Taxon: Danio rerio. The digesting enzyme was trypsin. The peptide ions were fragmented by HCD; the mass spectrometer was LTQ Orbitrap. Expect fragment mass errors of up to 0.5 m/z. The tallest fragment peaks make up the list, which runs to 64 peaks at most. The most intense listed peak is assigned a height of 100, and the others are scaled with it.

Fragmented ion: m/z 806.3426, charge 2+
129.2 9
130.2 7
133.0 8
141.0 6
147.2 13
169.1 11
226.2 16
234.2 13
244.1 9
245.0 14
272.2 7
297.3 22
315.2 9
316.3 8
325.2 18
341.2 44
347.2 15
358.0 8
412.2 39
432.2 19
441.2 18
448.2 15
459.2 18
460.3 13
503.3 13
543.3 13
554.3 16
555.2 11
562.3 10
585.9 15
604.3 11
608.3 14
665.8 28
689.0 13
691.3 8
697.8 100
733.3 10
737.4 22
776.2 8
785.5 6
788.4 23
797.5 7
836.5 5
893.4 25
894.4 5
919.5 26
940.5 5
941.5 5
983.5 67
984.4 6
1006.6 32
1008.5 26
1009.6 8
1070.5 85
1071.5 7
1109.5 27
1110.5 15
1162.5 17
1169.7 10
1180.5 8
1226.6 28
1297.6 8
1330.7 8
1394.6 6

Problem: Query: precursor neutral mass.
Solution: 1610.671 Da, the result of (m/z minus 1.00728) times 2.

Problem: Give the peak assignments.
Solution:
129.2: y1-H2O+
147.2: y1+
244.1: a2+
272.2: b2+
432.2: b3+
503.3: b4+
604.3: b5+
608.3: y5+
691.3: a6+
737.4: y6+
776.2: b7+
797.5: prec-H2O++
836.5: y7+
893.4: y8+
894.4: y8+ M+1
1008.5: y9+
1009.6: y9+ M+1
1109.5: y10+
1110.5: y10+ M+1
1162.5: y11-H2O+
1180.5: y11+

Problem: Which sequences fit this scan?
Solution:
1. (pyro)-QC(cam)C(cam)ATDGVEANYIK (0.99)

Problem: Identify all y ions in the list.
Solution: y1, y5, y6, y7, y8, y9, y10 and y11.